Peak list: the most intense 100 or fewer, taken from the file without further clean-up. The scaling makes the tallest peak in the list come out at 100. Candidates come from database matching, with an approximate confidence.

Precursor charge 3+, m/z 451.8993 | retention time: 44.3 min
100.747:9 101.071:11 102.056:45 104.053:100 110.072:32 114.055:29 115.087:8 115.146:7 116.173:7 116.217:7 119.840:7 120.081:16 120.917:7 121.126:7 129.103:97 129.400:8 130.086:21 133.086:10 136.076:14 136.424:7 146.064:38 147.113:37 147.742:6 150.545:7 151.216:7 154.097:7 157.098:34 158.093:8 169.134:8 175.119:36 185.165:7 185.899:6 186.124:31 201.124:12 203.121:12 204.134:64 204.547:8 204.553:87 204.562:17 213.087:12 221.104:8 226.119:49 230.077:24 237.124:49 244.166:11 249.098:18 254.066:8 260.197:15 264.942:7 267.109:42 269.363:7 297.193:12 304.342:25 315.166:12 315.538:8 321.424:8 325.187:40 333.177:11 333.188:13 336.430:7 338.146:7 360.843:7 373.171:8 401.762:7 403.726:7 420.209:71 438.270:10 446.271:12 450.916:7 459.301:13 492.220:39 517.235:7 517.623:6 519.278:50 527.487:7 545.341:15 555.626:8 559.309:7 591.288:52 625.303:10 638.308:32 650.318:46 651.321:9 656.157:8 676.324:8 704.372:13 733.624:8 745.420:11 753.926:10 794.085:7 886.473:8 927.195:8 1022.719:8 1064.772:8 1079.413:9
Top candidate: EHPQVLMVSEGK, high, 99%
PTMs: none
Calculated mass: 1352.6758 Da
Explained intensity: 47%
Identified fragments: 101.071 imm. Q, 102.056 a1, 104.053 imm. M, 110.072 imm. H, 129.103 y1-H2O, 130.086 y1-NH3, 147.113 y1, 186.124 y2-H2O, 204.134 y2, 249.098 b2-H2O, 267.109 b2, 315.166 y3-H2O, 325.187 internal PQV, 333.177 y3, 373.171 internal VSEG, 420.209 y4, 438.270 internal PQVL, 492.220 b4, 519.278 y5, 591.288 b5, 650.318 y6, 651.321 y6 13C, 704.372 b6

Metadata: Digestion protease: trypsin. Spectra from Q Exactive.